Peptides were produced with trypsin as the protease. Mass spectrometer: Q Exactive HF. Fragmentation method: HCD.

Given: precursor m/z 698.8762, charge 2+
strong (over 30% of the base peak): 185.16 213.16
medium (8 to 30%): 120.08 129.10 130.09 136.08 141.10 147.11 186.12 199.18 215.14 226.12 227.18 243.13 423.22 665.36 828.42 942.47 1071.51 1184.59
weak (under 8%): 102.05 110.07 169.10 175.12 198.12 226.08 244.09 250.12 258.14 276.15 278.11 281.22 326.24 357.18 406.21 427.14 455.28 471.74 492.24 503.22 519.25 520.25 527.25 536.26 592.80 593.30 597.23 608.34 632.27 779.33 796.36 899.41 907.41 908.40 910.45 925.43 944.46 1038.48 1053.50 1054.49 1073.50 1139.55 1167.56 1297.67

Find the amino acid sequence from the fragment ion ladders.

Precursor record: m/z 698.8762 | charge 2+ | neutral mass 1395.738 Da.

y series, C-terminal residue first, counted from water plus a proton (19.018):
y1 147.11: +128.09 = K
y2 276.15: +129.04 = E
y3 423.22: +147.07 = F
y4 608.34: +185.12 = K(+57.02)
y5 665.36: +57.02 = G
y6 828.42: +163.06 = Y
y7 942.47: +114.05 = N
y8 1071.51: +129.04 = E
y9 1184.59: +113.08 = L/I
y10 1297.67: +113.08 = L/I
Step from the last y ion to MH+: 99.08 = V

Starting from a proton (1.007), the b series reads from the N-terminus:
b2 213.16: +212.15 = maybe L/I + V; order not shown
b3 326.24: +113.08 = L/I
b4 455.28: +129.04 = E

It matches VLLENYGK[Carbamidomethyl]FEK, which is 1395.740 Da by calculation. Telling L from I takes more than these masses.

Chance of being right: 0.90
Ions assigned:
y1 147.11
y2 276.15
y3 423.22
y4 608.34
y5 665.36
y6 828.42
y7 942.47
y7²⁺ 471.74
y8 1071.51
y8²⁺ 536.26
y9 1184.59
y9²⁺ 592.80
y10 1297.67
b2 213.16
b3 326.24
b4 455.28
y1-H2O 129.10
y1-NH3 130.09
y2-H2O 258.14
y6-NH3²⁺ 406.21
y8-H2O 1053.50
y8-NH3 1054.49
y8-H2O²⁺ 527.25
y9-NH3 1167.56
a2 185.16
internal LL-CO 199.18
internal LE-CO 215.14
internal EN-H2O 226.08
internal LL 227.18
internal LE 243.13
internal EN 244.09
internal NY-CO 250.12
internal NY 278.11
internal LEN 357.18
internal NYGK[Carbamidomethyl] 520.25
immonium E 102.05
immonium F 120.08
immonium Y 136.08
y9²⁺ 13C 593.30